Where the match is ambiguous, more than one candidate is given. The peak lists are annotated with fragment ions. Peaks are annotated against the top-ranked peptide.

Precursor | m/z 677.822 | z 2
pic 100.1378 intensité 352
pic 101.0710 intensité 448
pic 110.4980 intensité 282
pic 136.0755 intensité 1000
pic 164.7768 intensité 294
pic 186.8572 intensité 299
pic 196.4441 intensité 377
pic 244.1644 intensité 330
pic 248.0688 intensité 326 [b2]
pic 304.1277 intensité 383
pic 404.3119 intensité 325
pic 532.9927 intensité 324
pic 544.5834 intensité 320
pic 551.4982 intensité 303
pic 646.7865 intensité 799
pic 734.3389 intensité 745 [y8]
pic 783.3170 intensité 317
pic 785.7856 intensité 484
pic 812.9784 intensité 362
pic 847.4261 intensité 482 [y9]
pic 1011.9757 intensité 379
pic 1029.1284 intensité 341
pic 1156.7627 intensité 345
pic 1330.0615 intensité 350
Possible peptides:
1) SC(cam)FILGASGETGR | 90%
Molecular formula: C56H91N17O20S
Calculated mass: 1353.6347 Da
Share of listed intensity explained: 16%
Bonds covered: 3 of 12
Protein match: Protein HTATIP2 (HTATIP2, A0A671VLP6)
Residues: 60-72
Observed mass: 1353.629 Da

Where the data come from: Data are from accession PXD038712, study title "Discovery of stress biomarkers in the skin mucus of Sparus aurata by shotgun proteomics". Species sampled: Sparus aurata. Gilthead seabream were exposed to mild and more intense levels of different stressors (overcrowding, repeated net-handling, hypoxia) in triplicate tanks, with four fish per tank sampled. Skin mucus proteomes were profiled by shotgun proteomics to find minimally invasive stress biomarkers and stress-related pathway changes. Recorded for this sample: material: skin mucus; treatment: hypoxia. The digesting enzyme was trypsin. Data were collected on Q Exactive.